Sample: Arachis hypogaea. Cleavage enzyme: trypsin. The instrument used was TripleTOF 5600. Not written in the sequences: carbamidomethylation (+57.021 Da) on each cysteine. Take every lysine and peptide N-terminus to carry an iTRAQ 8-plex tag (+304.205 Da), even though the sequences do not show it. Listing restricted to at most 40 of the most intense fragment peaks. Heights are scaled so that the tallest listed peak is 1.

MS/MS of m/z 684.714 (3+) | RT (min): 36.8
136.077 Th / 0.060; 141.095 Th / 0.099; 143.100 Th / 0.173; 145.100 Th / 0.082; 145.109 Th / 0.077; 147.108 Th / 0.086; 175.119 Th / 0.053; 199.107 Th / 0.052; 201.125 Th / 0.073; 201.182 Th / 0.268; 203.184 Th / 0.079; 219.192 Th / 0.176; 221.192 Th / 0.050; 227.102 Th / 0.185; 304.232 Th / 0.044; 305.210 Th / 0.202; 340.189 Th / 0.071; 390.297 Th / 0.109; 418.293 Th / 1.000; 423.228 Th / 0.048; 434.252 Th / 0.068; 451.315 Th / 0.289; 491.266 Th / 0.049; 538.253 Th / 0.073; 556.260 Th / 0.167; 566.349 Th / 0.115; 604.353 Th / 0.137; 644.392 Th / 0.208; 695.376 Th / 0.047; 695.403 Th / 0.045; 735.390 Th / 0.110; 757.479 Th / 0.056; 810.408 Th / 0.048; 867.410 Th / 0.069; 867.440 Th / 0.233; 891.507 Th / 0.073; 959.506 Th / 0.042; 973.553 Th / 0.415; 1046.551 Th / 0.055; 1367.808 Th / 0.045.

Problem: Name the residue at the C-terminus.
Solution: Residue: lysine (K).

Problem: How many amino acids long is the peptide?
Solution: Number of residues: 13.

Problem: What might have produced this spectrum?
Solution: IPELTDIVGDEDK - 99%

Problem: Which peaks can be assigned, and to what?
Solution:
418.293,b_1
973.553,b_6
451.315,y_1
867.440,y_5
644.392,b_3
305.210,tag ion
227.102,internal PE
556.260,internal PELTD
566.349,y_2
390.297,a_1
340.189,internal PEL
757.479,b_4
199.107,internal PE-CO
810.408,y_4
695.376,y_3

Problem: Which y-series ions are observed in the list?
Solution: y1, y2, y3, y4 and y5.

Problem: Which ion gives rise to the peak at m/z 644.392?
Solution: m/z 644.392 is due to b_3, that is, the first 3 residues (IPE), charge 1+.

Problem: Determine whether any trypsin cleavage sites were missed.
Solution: None were missed.

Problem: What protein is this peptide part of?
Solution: Nucleolar protein 56 (Ahy_B05g075329, A0A444Z111), residues 249 to 261; the same sequence is also encoded elsewhere (other genes: 1).